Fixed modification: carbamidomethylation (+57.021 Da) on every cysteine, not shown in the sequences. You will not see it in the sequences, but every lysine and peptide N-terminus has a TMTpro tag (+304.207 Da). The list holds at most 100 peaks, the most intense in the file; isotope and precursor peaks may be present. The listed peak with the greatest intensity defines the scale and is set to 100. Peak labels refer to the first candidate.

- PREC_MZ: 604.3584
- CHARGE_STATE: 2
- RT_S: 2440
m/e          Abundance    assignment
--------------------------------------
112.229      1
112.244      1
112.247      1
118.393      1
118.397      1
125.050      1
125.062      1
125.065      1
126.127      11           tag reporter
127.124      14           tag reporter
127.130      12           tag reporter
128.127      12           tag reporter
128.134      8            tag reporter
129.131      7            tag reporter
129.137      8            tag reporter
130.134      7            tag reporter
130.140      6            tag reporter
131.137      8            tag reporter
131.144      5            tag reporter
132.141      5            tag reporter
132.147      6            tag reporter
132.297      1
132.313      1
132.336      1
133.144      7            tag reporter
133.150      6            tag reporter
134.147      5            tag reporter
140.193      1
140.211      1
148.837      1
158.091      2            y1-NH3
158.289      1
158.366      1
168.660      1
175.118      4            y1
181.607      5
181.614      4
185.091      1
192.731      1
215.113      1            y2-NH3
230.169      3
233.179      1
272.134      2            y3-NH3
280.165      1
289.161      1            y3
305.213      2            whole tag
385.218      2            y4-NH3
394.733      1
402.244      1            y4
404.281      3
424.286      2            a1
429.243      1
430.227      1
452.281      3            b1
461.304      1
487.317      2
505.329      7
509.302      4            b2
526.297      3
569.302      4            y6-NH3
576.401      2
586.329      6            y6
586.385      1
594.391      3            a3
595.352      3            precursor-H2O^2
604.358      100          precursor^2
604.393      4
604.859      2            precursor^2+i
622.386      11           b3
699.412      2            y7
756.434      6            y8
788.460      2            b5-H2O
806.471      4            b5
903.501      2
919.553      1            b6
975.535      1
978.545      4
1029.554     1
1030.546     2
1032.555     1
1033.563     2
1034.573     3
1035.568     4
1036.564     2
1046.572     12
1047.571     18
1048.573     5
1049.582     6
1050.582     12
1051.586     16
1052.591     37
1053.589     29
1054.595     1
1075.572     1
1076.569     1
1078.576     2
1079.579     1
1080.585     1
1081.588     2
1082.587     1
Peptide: FGLPSLGGR
Estimated confidence: confident
Other contenders: nothing close
PTMs: only the fixed ones
Chemical formula: C49[13C]7H91N13[15N]2O14
Matched intensity: 57%
Cleavages seen: 6 of 8
Source protein: Signal-induced proliferation-associated protein 1 (SIPA1, Q96FS4)
Protein's organism: Homo sapiens
Order taken from the database: P4-S5

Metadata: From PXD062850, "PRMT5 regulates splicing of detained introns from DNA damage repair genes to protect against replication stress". Sample species: Homo sapiens. Conditions of this sample: material: Merkel cell carcinoma cells. The protease here was trypsin. Acquisition details: instrument Orbitrap Eclipse, fragmentation HCD.